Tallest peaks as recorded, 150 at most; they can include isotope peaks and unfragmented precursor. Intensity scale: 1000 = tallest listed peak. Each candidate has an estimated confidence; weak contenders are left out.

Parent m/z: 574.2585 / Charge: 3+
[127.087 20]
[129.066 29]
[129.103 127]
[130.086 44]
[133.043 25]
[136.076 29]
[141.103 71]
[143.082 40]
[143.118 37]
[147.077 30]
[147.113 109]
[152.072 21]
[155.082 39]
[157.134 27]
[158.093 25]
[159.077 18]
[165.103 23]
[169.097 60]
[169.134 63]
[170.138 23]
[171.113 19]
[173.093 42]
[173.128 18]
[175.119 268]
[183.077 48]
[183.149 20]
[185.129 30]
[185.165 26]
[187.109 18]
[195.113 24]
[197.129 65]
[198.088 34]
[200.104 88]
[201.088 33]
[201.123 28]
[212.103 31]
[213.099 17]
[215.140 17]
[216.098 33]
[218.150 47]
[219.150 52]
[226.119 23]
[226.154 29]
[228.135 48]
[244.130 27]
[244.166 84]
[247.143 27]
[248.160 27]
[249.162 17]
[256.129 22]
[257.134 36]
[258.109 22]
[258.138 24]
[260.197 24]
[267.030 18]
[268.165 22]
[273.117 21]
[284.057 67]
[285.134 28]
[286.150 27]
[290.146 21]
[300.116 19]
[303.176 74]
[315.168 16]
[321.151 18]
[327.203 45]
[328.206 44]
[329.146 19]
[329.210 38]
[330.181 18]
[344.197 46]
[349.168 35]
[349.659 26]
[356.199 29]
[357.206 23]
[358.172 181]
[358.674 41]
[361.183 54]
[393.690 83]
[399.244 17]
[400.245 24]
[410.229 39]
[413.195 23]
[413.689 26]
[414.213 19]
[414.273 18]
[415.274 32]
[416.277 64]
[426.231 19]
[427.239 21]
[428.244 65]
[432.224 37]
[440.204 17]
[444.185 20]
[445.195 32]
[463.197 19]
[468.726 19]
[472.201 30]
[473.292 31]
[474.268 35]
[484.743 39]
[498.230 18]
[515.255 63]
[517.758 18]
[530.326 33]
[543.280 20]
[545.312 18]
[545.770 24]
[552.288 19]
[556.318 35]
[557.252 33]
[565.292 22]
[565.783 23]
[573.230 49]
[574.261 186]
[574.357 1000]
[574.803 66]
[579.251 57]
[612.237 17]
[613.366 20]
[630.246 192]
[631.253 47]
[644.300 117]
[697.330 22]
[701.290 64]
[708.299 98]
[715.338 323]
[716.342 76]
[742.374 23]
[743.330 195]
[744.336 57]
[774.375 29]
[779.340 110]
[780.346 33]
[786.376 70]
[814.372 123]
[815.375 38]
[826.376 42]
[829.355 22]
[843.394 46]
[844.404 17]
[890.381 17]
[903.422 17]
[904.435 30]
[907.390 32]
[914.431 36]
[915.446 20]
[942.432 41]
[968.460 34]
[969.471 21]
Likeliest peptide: GDRDEGIAQAEM[+15.9949]EQR, probability 0.99
Matched intensity: 34%
Bonds covered: 10 of 14
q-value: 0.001
Protein's organism: Caenorhabditis elegans
Observed mass: 1719.754 Da
Ion assignments:
715.338: a7
175.119: y1
743.330: b7
630.246: b6
574.261: precursor+++
814.372: b8
644.300: y5-CH4SO
779.340: y6
708.299: y5
716.342: a7 isotope
303.176: y2
786.376: a8
701.290: b13-NH3++
515.255: y4-CH4SO
744.336: b7 isotope
579.251: y4
631.253: b6 isotope
843.394: y7-CH4SO
942.432: b9
815.375: b8 isotope
432.224: y3
914.431: a9
780.346: y6 isotope
907.390: y7
445.195: y7-H2O++
286.150: y2-NH3
158.093: y1-NH3
444.185: b4
329.146: internal-QAE
414.213: y3-H2O
463.197: b9-NH3++
498.230: b10-H2O++
844.404: y7-CH4SO isotope
890.381: y7-NH3
612.237: b6-H2O

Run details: Species listed for the study: Caenorhabditis elegans and Homo sapiens. Cleaved with trypsin. Setup: Q Exactive HF, HCD.